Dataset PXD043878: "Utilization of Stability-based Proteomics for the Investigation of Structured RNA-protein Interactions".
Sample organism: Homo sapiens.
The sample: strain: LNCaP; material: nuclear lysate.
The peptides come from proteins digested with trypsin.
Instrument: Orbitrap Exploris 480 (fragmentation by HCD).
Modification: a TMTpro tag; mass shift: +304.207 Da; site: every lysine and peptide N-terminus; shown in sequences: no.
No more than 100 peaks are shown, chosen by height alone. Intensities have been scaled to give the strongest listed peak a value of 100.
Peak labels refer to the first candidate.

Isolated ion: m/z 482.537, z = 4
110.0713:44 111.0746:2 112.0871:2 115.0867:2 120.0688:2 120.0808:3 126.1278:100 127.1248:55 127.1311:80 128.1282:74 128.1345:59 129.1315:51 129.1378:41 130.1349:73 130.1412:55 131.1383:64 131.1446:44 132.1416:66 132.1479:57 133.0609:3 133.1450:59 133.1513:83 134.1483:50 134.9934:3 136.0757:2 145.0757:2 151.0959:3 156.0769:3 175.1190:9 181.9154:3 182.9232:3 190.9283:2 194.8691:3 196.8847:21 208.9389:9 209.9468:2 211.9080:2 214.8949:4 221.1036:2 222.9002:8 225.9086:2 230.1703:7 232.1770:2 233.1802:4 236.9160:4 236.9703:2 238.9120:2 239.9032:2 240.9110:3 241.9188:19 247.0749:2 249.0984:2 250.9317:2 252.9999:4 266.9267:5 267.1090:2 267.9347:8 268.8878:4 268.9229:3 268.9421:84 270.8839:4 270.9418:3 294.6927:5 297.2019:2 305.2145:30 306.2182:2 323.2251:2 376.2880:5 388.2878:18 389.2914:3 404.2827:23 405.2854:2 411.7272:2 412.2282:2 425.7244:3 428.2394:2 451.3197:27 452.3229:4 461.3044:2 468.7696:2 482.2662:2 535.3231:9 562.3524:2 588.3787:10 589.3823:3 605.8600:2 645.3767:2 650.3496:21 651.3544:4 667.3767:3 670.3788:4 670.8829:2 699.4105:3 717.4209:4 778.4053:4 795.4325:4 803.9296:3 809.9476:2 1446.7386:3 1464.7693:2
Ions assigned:
m/z 451.3197: y1 +K
m/z 588.3787: y2 +H
m/z 294.6927: y2^2+
m/z 717.4209: y3 +E
m/z 404.2827: b1 +V
m/z 535.3231: b2 +M
m/z 650.3496: b3 +D
m/z 778.4053: b4 +Q
m/z 605.8600: b5^2+ +K
m/z 670.3788: b6^2+ +E
m/z 699.4105: y3-H2O
m/z 376.2880: a1
m/z 110.0713: immonium H
m/z 305.2145: intact tag
m/z 126.1278: tag reporter
m/z 127.1248: tag reporter
m/z 127.1311: tag reporter
m/z 128.1282: tag reporter
m/z 128.1345: tag reporter
m/z 129.1315: tag reporter
m/z 129.1378: tag reporter
m/z 130.1349: tag reporter
m/z 130.1412: tag reporter
m/z 131.1383: tag reporter
m/z 131.1446: tag reporter
m/z 132.1416: tag reporter
m/z 132.1479: tag reporter
m/z 133.1450: tag reporter
m/z 133.1513: tag reporter
m/z 134.1483: tag reporter
m/z 111.0746: immonium H 13C
m/z 306.2182: intact tag 13C
m/z 405.2854: b1 13C
m/z 452.3229: y1 13C
m/z 589.3823: y2 13C
m/z 651.3544: b3 13C
m/z 670.8829: b6^2+ 13C
Peptide matches:
1. VMDQKEHK - 99%
Modified residues: only the fixed ones; Elemental formula: C66[13C]21H146N16[15N]6O23S; Calculated mass: 1926.1179 Da; From protein: Heterogeneous nuclear ribonucleoprotein D0 (HNRNPD, Q14103); Species: Homo sapiens; Observed mass: 1926.119 Da; Order not fixed by the main ion series: none